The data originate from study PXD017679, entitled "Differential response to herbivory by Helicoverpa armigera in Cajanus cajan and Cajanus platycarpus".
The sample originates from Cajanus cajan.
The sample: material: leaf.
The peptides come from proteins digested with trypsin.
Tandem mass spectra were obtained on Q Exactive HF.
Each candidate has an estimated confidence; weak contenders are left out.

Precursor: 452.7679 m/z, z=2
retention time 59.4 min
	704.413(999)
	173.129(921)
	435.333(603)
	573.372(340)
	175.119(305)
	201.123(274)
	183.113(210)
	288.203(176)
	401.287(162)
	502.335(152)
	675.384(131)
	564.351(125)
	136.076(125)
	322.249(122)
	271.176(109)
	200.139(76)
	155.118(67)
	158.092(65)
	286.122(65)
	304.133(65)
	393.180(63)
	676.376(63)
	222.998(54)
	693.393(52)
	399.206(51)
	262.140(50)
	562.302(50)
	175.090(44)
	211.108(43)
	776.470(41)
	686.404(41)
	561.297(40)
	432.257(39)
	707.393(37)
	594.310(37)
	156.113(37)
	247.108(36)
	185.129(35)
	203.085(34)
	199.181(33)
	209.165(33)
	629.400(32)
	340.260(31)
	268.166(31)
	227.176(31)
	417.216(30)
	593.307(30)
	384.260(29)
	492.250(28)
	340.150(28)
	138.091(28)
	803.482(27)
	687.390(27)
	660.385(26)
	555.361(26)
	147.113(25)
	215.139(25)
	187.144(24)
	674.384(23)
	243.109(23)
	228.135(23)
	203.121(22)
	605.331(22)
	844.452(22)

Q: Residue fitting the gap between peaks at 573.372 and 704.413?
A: They sit 131.041 apart, and that matches methionine (M) (residue mass 131.040).

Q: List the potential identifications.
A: TVMATIIR (confidence 99%)

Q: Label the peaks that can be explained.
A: y1-NH3 = 158.092 | a2 = 173.129 | int MA-CO = 175.090 | y1 = 175.119 | b2-H2O = 183.113 | int TI-CO = 187.144 | int II-CO = 199.181 | b2 = 201.123 | int MA = 203.085 | int TI = 215.139 | int II = 227.176 | y2-NH3 = 271.176 | int MAT-H2O = 286.122 | y2 = 288.203 | int MAT = 304.133 | y3-NH3 = 384.260 | y3 = 401.287 | int MATI = 417.216 | y4 = 502.335 | y5-H2O = 555.361 | y5 = 573.372 | y6-H2O = 686.404 | y6-NH3 = 687.390 | y6 = 704.413 | y7 = 803.482

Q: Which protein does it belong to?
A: Sulfite reductase [ferredoxin], chloroplastic (KK1_021645, A0A151TLW0), residues 177 to 184.

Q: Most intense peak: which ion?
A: Peak m/z 704.413 -> y6: the last 6 residues (MATIIR), charge 1+.